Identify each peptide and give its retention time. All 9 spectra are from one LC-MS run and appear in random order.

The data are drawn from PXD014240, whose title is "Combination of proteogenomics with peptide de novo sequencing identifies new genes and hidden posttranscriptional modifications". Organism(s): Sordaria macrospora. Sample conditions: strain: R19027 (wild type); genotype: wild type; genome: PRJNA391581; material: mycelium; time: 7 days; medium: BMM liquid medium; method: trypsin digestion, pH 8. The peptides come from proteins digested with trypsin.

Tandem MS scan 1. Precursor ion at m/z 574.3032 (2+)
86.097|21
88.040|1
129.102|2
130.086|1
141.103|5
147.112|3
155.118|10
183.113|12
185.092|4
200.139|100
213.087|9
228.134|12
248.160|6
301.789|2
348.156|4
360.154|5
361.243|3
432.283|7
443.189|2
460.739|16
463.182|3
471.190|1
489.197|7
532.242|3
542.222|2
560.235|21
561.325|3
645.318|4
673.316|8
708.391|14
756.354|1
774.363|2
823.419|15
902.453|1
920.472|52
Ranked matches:
  NIPDFEAITK (confident)
Assigned peaks:
147.112	y1
248.160	y2
361.243	y3
432.283	y4
561.325	y5
708.391	y6
823.419	y7
920.472	y8
460.739	y8^2
228.134	b2
129.102	y1-18
130.086	y1-17
902.453	y8-18
200.139	a2
185.092	int(PD-28)
213.087	int(PD)
348.156	int(FEA)
360.154	int(PDF)
463.182	int(DFEA)
489.197	int(PDFE)
560.235	int(PDFEA)
673.316	int(PDFEAI)
86.097	imm(L/I)
88.040	imm(D)
Retention time: 53.2 min

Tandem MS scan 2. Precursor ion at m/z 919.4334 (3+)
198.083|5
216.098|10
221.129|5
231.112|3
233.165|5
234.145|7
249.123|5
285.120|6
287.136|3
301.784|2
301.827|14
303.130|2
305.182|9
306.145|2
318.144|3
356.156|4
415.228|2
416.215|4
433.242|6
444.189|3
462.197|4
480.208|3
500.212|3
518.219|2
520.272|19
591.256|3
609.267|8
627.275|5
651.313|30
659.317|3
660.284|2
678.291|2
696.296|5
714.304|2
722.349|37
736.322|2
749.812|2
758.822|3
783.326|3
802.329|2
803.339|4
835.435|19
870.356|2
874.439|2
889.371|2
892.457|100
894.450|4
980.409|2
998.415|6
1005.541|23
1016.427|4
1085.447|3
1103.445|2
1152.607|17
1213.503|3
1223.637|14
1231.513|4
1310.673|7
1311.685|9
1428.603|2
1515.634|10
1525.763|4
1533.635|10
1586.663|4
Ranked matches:
  FTSGSFSSSQSQSQSAFIGLAMSQASK (confident)
Assigned peaks:
234.145	y2
305.182	y3
433.242	y4
520.272	y5
651.313	y6
722.349	y7
835.435	y8
892.457	y9
1005.541	y10
1152.607	y11
1223.637	y12
1310.673	y13
1525.763	y15
249.123	b2
480.208	b5
627.275	b6
714.304	b7
1016.427	b10
1103.445	b11
1231.513	b12
1533.635	b15
415.228	y4-18
416.215	y4-17
874.439	y9-18
231.112	b2-18
318.144	b3-18
462.197	b5-18
609.267	b6-18
696.296	b7-18
783.326	b8-18
870.356	b9-18
998.415	b10-18
1085.447	b11-18
1213.503	b12-18
1428.603	b14-18
1515.634	b15-18
1586.663	b16-18
221.129	a2
216.098	int(SQ)
285.120	int(SSQ-18)
287.136	int(QSA)
303.130	int(SSQ)
306.145	int(SAF)
1311.685	y13 13C
Retention time: 71.2 min

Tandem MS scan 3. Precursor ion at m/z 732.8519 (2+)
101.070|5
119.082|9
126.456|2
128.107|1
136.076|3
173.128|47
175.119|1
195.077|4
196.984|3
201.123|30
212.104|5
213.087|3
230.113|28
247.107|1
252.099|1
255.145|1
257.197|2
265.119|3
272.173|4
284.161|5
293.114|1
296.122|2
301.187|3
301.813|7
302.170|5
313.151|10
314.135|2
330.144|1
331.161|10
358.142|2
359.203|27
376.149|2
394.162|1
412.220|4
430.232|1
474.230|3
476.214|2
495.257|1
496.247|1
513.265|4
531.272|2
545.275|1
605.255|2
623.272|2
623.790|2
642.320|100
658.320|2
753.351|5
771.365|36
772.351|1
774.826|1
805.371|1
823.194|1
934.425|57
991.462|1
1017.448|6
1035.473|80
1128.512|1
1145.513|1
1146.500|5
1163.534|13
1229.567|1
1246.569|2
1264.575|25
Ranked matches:
  TVTQTYEPADSPR (confident)
Assigned peaks:
175.119	y1
272.173	y2
359.203	y3
474.230	y4
545.275	y5
642.320	y6
771.365	y7
934.425	y8
1035.473	y9
1163.534	y10
1264.575	y11
201.123	b2
302.170	b3
430.232	b4
531.272	b5
991.462	b9
255.145	y2-17
313.151	y6-17^2
753.351	y7-18
1017.448	y9-18
1145.513	y10-18
1146.500	y10-17
1246.569	y11-18
623.790	y11-18^2
284.161	b3-18
412.220	b4-18
513.265	b5-18
805.371	b7-18
173.128	a2
212.104	int(TQ-18)
230.113	int(TQ)
247.107	int(TY-18)
265.119	int(TY)
293.114	int(YE)
331.161	int(TQT)
376.149	int(TYE-18)
394.162	int(TYE)
101.070	imm(Q)
136.076	imm(Y)
Retention time: 20.7 min

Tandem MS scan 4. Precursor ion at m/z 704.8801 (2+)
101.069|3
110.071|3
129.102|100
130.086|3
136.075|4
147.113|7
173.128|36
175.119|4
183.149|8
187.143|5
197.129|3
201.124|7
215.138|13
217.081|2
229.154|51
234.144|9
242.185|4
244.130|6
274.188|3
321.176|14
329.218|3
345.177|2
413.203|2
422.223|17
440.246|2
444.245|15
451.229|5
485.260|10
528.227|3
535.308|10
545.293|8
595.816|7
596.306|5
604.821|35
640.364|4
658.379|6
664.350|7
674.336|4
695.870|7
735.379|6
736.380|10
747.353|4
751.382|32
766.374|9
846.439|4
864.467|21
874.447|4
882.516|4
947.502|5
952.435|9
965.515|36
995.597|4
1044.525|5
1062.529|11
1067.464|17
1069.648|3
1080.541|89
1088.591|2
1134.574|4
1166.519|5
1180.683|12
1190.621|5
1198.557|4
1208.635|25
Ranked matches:
  SLKDTLSELTSSK (confident)
Assigned peaks:
147.113	y1
234.144	y2
321.176	y3
422.223	y4
535.308	y5
664.350	y6
751.382	y7
864.467	y8
965.515	y9
1080.541	y10
1208.635	y11
604.821	y11^2
201.124	b2
329.218	b3
444.245	b4
545.293	b5
658.379	b6
874.447	b8
1088.591	b10
129.102	y1-18
130.086	y1-17
947.502	y9-18
1062.529	y10-18
1190.621	y11-18
595.816	y11-18^2
596.306	y11-17^2
640.364	b6-18
173.128	a2
695.870	p-18^2
187.143	int(TL-28)
197.129	int(TL-18)
215.138	int(TL)
217.081	int(DT)
242.185	int(LK)
244.130	int(KD)
345.177	int(KDT)
Retention time: 47.1 min

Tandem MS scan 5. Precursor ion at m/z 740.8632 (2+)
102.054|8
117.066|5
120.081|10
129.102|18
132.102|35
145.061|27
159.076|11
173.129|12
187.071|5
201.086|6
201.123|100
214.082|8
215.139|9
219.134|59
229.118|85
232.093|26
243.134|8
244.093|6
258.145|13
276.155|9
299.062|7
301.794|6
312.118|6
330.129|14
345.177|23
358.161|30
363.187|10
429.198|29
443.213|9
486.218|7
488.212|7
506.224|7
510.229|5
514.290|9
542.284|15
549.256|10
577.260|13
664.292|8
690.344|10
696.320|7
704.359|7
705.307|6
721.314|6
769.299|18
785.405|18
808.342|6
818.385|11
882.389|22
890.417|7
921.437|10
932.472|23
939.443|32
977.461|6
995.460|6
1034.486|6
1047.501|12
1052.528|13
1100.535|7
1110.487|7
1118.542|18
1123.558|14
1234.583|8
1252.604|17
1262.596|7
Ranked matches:
  VEEALKDFN[+0.9840]ASGSL (confident)
Assigned peaks:
132.102	y1
219.134	y2
276.155	y3
363.187	y4
549.256	y6
696.320	y7
939.443	y9
1052.528	y10
1123.558	y11
1252.604	y12
229.118	b2
358.161	b3
429.198	b4
542.284	b5
785.405	b7
932.472	b8
1047.501	b9
1118.542	b10
1262.596	b12
258.145	y3-18
345.177	y4-18
921.437	y9-18
1234.583	y12-18
1100.535	b10-18
201.123	a2
514.290	a5
117.066	int(SG-28)
145.061	int(SG)
159.076	int(AS)
187.071	int(N[+0.9840]A)
201.086	int(EA)
214.082	int(SGS-18)
232.093	int(SGS)
312.118	int(EEA-18)
330.129	int(EEA)
443.213	int(EEAL)
506.224	int(KDFN[+0.9840])
102.054	imm(E)
120.081	imm(F)
Retention time: 52.8 min

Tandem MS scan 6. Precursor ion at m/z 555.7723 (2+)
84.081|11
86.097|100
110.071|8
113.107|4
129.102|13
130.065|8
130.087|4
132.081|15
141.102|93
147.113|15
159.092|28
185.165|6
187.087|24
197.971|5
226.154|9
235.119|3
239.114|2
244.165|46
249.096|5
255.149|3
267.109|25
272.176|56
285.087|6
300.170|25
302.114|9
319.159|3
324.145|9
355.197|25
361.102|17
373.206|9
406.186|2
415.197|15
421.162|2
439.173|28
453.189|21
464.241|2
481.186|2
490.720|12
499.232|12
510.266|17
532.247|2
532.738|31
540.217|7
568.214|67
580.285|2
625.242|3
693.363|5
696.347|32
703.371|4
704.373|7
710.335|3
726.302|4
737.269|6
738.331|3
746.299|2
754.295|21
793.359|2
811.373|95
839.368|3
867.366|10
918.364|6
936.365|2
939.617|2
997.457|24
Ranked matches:
  LWDWHEPK (confident)
Assigned peaks:
147.113	y1
244.165	y2
373.206	y3
510.266	y4
696.347	y5
811.373	y6
406.186	y6^2
997.457	y7
499.232	y7^2
300.170	b2
415.197	b3
738.331	b5
867.366	b6
129.102	y1-18
130.087	y1-17
226.154	y2-18
355.197	y3-18
793.359	y6-18
490.720	y7-17^2
272.176	a2
710.335	a5
239.114	int(HE-28)
249.096	int(HE-18)
267.109	int(HE)
302.114	int(WD)
324.145	int(WH)
439.173	int(DWH)
453.189	int(WHE)
568.214	int(DWHE)
84.081	imm(K-17)
86.097	imm(L/I)
110.071	imm(H)
159.092	imm(W)
Retention time: 37.2 min

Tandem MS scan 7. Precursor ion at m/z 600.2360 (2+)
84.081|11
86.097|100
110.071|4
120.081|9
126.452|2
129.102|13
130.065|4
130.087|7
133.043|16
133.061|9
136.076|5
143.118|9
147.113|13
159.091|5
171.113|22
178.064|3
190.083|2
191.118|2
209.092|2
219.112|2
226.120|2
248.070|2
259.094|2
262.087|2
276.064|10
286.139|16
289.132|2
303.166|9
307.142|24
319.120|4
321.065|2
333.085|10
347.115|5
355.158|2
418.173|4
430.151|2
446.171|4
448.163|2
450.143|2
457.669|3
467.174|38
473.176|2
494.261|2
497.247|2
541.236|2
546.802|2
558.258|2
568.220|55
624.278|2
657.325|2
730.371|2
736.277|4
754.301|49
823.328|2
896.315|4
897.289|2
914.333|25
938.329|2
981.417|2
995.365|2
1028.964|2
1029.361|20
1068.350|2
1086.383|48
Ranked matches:
  LGDC[+57.0215]WTC[+57.0215]C[+57.0215]K (confident)
Assigned peaks:
147.113	y1
307.142	y2
467.174	y3
568.220	y4
754.301	y5
914.333	y6
457.669	y6^2
1029.361	y7
1086.383	y8
171.113	b2
286.139	b3
446.171	b4
129.102	y1-18
130.087	y1-17
289.132	y2-18
450.143	y3-17
896.315	y6-18
143.118	a2
418.173	a4
248.070	int(DC[+57.0215]-28)
262.087	int(TC[+57.0215])
276.064	int(DC[+57.0215])
319.120	int(C[+57.0215]W-28)
321.065	int(C[+57.0215]C[+57.0215])
333.085	int(GDC[+57.0215])
347.115	int(C[+57.0215]W)
430.151	int(C[+57.0215]WT-18)
448.163	int(C[+57.0215]WT)
84.081	imm(K-17)
86.097	imm(L/I)
133.043	imm(C(cam))
159.091	imm(W)
Retention time: 25.1 min

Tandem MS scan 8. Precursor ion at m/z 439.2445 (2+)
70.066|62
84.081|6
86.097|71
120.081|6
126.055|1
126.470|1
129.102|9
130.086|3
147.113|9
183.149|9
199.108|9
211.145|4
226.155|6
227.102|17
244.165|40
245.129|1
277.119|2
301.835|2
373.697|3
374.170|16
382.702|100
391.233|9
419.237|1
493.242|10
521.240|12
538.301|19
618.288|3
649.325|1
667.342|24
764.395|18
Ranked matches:
  LPEFFPK (confident)
Assigned peaks:
147.113	y1
244.165	y2
391.233	y3
538.301	y4
667.342	y5
764.395	y6
382.702	y6^2
211.145	b2
129.102	y1-18
130.086	y1-17
226.155	y2-18
373.697	y6-18^2
183.149	a2
199.108	int(PE-28)
227.102	int(PE)
245.129	int(FP)
277.119	int(EF)
374.170	int(PEF)
521.240	int(PEFF)
618.288	int(PEFFP)
70.066	imm(P)
84.081	imm(K-17)
86.097	imm(L/I)
120.081	imm(F)
Retention time: 52.1 min

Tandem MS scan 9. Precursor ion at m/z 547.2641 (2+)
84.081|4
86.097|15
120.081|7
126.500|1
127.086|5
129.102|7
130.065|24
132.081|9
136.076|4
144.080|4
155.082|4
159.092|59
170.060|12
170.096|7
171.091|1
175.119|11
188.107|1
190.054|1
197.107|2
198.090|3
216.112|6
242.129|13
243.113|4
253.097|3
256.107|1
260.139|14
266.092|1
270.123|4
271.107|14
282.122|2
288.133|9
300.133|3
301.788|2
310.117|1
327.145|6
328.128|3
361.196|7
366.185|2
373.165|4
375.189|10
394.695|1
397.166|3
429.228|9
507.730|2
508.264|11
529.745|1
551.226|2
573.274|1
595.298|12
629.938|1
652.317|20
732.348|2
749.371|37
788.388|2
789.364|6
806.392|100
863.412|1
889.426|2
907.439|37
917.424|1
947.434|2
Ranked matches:
  WTGPGSFWR (confident)
Assigned peaks:
175.119	y1
361.196	y2
508.264	y3
595.298	y4
652.317	y5
749.371	y6
375.189	y6^2
806.392	y7
907.439	y8
288.133	b2
732.348	y6-17
366.185	y6-18^2
788.388	y7-18
789.364	y7-17
394.695	y7-18^2
889.426	y8-18
270.123	b2-18
327.145	b3-18
260.139	a2
127.086	int(GP-28)
155.082	int(GP)
120.081	imm(F)
159.092	imm(W)
Retention time: 54.3 min